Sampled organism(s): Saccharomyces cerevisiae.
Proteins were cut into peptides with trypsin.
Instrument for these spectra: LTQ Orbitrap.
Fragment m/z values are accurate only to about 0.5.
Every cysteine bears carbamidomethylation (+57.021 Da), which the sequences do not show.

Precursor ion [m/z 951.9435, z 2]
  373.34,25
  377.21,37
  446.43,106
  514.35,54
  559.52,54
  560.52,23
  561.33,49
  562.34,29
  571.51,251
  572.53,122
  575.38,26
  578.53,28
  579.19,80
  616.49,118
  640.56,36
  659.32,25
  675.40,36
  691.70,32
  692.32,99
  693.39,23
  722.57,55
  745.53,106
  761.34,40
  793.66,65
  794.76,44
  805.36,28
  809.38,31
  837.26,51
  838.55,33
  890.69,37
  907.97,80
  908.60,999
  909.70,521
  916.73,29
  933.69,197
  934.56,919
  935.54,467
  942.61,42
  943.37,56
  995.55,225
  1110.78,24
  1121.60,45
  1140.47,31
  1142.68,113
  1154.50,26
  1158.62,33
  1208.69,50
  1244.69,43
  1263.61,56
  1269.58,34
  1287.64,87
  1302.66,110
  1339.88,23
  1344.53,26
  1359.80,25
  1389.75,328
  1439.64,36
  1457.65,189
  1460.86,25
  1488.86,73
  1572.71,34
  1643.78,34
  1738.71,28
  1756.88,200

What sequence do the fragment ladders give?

Converting the precursor at m/z 951.9435 (2+) to neutral mass gives 1901.872 Da.

Reading the y ions from the C-terminus, with water plus a proton (19.018) as the start:
y? 446.43: +427.41 = unidentified residues
y? 559.52: +113.09 = L/I
y? 616.49: +56.97 = G
y? 745.53: +129.04 = E
y? 908.60: +163.07 = Y
y? 1142.68: +234.08 = possibly A + Y, or F + S, or H + P, or M(+15.99) + S (order not shown)
y? 1302.66: +159.98 = C(+57.02)
y? 1389.75: +87.09 = S
y? 1488.86: +99.11 = V
From the last y ion up to MH+: 414.02 = unidentified residues

The b series is read from the N-terminus and starts from a proton (1.007):
b? 514.35: +513.34 = unidentified residues
b? 761.34: +246.99 = possibly C(+57.02) + S (order not shown)
b? 1158.62: +397.28 = unidentified residues
b? 1287.64: +129.02 = E
b? 1344.53: +56.89 = G
b? 1457.65: +113.12 = L/I
b? 1572.71: +115.06 = D
b? 1643.78: +71.07 = A
b? 1756.88: +113.10 = L/I
From the end of the b ladder to the whole peptide (MH+, less water): 127.99 = K/Q

Partial sequence: [414.02 Da]VSC[234.08 Da]YEGLDAL(K/Q). L is written for L/I.

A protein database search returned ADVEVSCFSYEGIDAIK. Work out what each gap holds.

Gap 414.02 -> ADVE (414.175)
Gap 234.08 -> FS (234.100)
Calculated mass 1901.872 Da; observed 1901.872 Da.

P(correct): 99%
Assigned peaks: y(4) (446.43) | b(5) (514.35) | y(5) (559.52) | y(5) M+1 (560.52) | y(6) (616.49) | y(7) (745.53) | b(7) (761.34) | y(8) (908.60) | y(8) M+1 (909.70) | y(16)(2+) (916.73) | b(9) or y(9) (995.55) | y(10) (1142.68) | b(10) (1158.62) | b(11)-H2O (1269.58) | b(11) (1287.64) | y(11) (1302.66) | b(12) (1344.53) | y(12) (1389.75) | b(13)-H2O (1439.64) | b(13) (1457.65) | y(13) (1488.86) | b(14) (1572.71) | b(15) (1643.78) | b(16) (1756.88)